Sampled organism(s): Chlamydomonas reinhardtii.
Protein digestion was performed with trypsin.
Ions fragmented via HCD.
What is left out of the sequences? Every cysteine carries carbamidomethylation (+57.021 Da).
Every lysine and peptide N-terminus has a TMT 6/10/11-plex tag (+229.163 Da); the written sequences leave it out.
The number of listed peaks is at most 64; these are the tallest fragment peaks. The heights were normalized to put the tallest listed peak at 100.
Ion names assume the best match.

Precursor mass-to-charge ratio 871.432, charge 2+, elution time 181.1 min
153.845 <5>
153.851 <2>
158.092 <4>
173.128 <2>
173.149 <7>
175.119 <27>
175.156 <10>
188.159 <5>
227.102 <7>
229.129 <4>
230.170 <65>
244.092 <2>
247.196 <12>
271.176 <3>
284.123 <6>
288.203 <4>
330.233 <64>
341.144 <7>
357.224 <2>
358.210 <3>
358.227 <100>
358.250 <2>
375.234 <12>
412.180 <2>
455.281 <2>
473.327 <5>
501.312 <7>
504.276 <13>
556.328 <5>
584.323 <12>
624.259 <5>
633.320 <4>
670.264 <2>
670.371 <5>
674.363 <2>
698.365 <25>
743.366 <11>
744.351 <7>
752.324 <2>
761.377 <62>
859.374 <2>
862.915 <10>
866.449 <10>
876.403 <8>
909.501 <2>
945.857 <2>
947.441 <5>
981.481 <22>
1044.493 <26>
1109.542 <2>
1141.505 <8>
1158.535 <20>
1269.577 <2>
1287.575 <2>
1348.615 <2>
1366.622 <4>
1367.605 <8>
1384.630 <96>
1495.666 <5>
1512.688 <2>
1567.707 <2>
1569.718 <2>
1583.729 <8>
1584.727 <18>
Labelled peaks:
mz,ion
175.12,y1 +R
288.20,y2 +L
375.23,y3 +S
504.28,y4 +E
633.32,y5 +E
761.38,y6 +Q
876.40,y7 +D
947.44,y8 +A
1044.49,y9 +P
1158.54,y10 +N
1287.58,y11 +E
1384.63,y12 +P
358.23,b1 +Q
455.28,b2 +P
584.32,b3 +E
698.37,b4 +N
866.45,b6 +PA
981.48,b7 +D
1109.54,b8 +Q
158.09,y1-NH3
271.18,y2-NH3
357.22,y3-H2O
358.21,y3-NH3
743.37,y6-H2O
744.35,y6-NH3
859.37,y7-NH3
1141.51,y10-NH3
1269.58,y11-H2O
1366.62,y12-H2O
330.23,a1
556.33,a3
670.37,a4
862.92,prec-NH3^2+
227.10,PE internal
244.09,EN internal
284.12,PAD internal
341.14,PEN internal
412.18,ENPA internal
624.26,PENPAD internal
670.26,PADQEE internal
230.17,cleaved tag
Top hit: QPENPADQEESLR
Confidence in the match: near certain
Calculated mass: 1740.8481 Da; Explained intensity: 85%; Bond coverage: 12 of 12; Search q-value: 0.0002; From protein: EF-hand domain-containing protein (CHLRE_03g178350v5, A0A2K3DXK0); Residues: 83-95; Species: Chlamydomonas reinhardtii; Neutral mass: 1740.849 Da